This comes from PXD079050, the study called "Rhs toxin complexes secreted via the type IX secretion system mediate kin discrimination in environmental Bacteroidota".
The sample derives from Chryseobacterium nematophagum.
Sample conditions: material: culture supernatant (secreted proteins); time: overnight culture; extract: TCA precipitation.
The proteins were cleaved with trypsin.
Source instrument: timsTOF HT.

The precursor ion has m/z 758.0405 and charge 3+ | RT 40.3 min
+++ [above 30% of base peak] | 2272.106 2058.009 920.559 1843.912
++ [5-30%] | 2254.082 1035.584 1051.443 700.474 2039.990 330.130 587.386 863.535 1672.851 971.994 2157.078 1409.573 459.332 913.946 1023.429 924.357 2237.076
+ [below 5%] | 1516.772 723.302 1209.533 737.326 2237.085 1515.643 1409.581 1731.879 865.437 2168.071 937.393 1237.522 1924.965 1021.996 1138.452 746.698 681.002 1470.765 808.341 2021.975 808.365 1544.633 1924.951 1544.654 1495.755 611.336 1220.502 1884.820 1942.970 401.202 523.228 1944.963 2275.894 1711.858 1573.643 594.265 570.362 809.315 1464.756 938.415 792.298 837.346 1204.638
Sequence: DVDVNGHAENWDGYLQAIKK, 0.99
Modified residues: none
Calculated monoisotopic mass: 2271.0920 Da
Bond coverage: 17 of 19
Organism: Chryseobacterium nematophagum
Observed mass: 2271.100 Da
Labelled peaks:
m/z 459.332: y_4
m/z 587.386: y_5
m/z 700.474: y_6
m/z 863.535: y_7
m/z 920.559: y_8
m/z 1035.584: y_9
m/z 611.336: y_10²⁺
m/z 1464.756: y_12
m/z 1672.851: y_14
m/z 865.437: y_15²⁺
m/z 1843.912: y_16
m/z 1942.970: y_17
m/z 971.994: y_17²⁺
m/z 2058.009: y_18
m/z 2157.078: y_19
m/z 330.130: b_3
m/z 737.326: b_7
m/z 808.365: b_8
m/z 937.393: b_9
m/z 1051.443: b_10
m/z 1237.522: b_11
m/z 1409.573: b_13
m/z 1884.820: b_17
m/z 570.362: y_5-NH3
m/z 1204.638: y_10-NH3
m/z 1711.858: y_15-H2O
m/z 913.946: y_16-NH3²⁺
m/z 1924.965: y_17-H2O
m/z 2039.990: y_18-H2O
m/z 1220.502: b_11-NH3
m/z 1209.533: a_11
m/z 2272.106: prec